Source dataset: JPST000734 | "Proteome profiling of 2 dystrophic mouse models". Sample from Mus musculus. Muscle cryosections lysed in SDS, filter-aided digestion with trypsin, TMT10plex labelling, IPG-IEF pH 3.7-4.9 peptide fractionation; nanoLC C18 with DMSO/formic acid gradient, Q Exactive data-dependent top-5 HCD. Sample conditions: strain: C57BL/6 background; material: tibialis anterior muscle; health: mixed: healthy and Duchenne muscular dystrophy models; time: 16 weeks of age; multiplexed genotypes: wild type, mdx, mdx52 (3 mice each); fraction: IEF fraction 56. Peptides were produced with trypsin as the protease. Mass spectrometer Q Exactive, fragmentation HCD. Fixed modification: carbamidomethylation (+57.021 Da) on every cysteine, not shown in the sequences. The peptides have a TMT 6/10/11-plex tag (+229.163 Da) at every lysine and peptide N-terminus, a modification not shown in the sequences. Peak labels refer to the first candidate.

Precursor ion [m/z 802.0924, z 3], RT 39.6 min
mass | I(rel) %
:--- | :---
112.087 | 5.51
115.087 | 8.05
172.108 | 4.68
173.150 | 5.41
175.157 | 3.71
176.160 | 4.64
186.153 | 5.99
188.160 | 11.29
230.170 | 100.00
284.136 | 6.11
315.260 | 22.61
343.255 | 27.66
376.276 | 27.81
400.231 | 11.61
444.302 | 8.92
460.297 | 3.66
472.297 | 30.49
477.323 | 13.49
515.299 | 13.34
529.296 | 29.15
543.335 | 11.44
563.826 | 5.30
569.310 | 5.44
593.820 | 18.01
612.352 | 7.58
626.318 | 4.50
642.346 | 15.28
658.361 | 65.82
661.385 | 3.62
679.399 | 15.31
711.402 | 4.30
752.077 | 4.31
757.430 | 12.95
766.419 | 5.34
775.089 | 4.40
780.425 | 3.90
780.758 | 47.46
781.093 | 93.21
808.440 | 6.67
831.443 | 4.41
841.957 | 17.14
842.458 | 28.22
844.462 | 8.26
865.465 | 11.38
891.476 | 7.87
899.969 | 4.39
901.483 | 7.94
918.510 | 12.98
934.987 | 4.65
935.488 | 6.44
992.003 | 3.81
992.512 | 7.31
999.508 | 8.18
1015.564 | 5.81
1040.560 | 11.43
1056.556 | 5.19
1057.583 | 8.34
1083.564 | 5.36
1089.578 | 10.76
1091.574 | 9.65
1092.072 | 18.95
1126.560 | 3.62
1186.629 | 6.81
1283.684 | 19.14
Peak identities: 376.276 y1 +K, 477.323 y2 +T, 679.399 y3 +W(ox), 808.440 y4 +E, 343.255 b1 +L, 472.297 b2 +E, 543.335 b3 +A, 658.361 b4 +D, 757.430 b5 +V, 844.462 b6 +S, 901.483 b7 +G, 1057.583 b8 +R, 529.296 b8^2, 460.297 y2-17, 661.385 y3-18, 891.476 y5-64, 1089.578 y7-64, 1186.629 y8-64, 1283.684 y9-64, 1040.560 b8-17, 569.310 b9-17^2, 315.260 a1, 444.302 a2, 780.758 parent-64^3, 400.231 internal VSGR, 112.087 imm(R-17), 230.170 tag ion, 781.093 parent-64^3 13C
Candidate sequences:
#1 LEADVSGRPPPTM(ox)EW(ox)TK (confidence 70%)
#2 LEADVSGRP(ox)PPTMEW(ox)TK (confidence 5%)
#3 LEADVSGRPP(ox)PTMEW(ox)TK (confidence 5%)
#4 LEADVSGRPPP(ox)TMEW(ox)TK (confidence 5%)
Taxon: Mus musculus
Observed mass: 2403.255 Da